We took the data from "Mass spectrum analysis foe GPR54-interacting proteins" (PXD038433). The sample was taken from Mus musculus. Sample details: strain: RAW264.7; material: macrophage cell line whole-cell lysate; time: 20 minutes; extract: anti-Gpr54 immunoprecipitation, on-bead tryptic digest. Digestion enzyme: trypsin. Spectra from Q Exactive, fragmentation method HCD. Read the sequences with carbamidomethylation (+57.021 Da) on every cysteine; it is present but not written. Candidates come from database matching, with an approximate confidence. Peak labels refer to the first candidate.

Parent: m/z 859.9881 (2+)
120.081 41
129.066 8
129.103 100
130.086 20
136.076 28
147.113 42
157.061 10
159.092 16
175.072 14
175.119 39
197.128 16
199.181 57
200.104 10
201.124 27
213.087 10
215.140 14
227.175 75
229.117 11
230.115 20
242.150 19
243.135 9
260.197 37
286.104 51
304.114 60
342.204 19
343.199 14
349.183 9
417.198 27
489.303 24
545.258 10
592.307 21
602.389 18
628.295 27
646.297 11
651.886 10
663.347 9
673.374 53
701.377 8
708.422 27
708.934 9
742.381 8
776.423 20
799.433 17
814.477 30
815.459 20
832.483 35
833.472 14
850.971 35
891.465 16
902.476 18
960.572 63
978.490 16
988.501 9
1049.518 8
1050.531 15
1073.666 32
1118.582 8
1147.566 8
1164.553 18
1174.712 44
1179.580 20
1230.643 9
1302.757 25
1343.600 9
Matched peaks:
147.11 y1 +K
260.20 y2 +I
489.30 y4 +TQ
602.39 y5 +L
832.48 y7 +TE
960.57 y8 +K
1073.67 y9 +I
1174.71 y10 +T
1302.76 y11 +Q
651.89 y11 2+
708.42 y12 2+ +L
175.07 b2 +SS
304.11 b3 +E
417.20 b4 +L
545.26 b5 +Q
646.30 b6 +T
1230.64 b11
129.10 y1-H2O
130.09 y1-NH3
814.48 y7-H2O
815.46 y7-NH3
157.06 b2-H2O
286.10 b3-H2O
628.30 b6-H2O
850.97 precursor-H2O 2+
197.13 internal TI-H2O
215.14 internal TI
230.12 internal QT
242.15 internal LQ
243.14 internal EL
343.20 internal LQT
Top candidate: SSELQTIKTELTQIK
ID confidence: secure, 99%
Explained intensity: 57% | Cleavages seen: 11 of 14 | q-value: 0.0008 | Neutral mass: 1717.962 Da | Residues whose order the peaks leave open: T9-E10, T12-Q13